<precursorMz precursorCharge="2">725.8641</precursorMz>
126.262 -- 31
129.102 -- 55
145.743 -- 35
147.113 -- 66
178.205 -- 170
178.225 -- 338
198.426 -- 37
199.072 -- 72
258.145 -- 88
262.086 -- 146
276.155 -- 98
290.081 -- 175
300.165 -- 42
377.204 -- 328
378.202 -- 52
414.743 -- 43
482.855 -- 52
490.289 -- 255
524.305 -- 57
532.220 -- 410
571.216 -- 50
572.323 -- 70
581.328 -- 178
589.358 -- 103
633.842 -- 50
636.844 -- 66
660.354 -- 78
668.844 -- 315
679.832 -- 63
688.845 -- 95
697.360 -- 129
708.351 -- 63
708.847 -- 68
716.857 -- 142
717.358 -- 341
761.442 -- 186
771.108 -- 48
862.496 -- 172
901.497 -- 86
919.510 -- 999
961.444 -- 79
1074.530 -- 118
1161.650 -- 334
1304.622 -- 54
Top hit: C(cam)EK(gg)GTTAVLTEK (confident)
Modifications: carbamidomethylation on C1 and a diglycine remnant of ubiquitin on K3
Precursor error: +0.2 ppm
Share of listed intensity explained: 70%
Backbone bonds with an ion: 9 of 11
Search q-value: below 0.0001
Protein match: Proteasome subunit beta type-7 (PSMB7, Q99436)
Location: 247-258
Measured neutral mass: 1449.714 Da
Peaks accounted for: 919.510 -> y9; 532.220 -> b3; 717.358 -> precursor-NH3++; 1161.650 -> y10; 377.204 -> y3; 490.289 -> y4; 761.442 -> y7; 581.328 -> y10++; 290.081 -> b2; 862.496 -> y8; 262.086 -> a2; 716.857 -> precursor-H2O++; 1074.530 -> b9; 589.358 -> y5; 276.155 -> y2; 258.145 -> y2-H2O; 901.497 -> y9-H2O; 961.444 -> b8; 147.113 -> y1; 636.844 -> y11-H2O++; 129.102 -> y1-H2O; 1304.622 -> b11; 300.165 -> int. K(gg)G

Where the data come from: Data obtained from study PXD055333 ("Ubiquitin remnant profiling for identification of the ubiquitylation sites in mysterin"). Sample species: Homo sapiens. Conditions of this sample: strain: HEK293T; material: cells; genotype: mysterin wild type overexpression; extract: K-ε-GG ubiquitin remnant peptide enrichment. The enzyme used for digestion was trypsin. MS2 spectra: HCD, acquired on Orbitrap Fusion Lumos.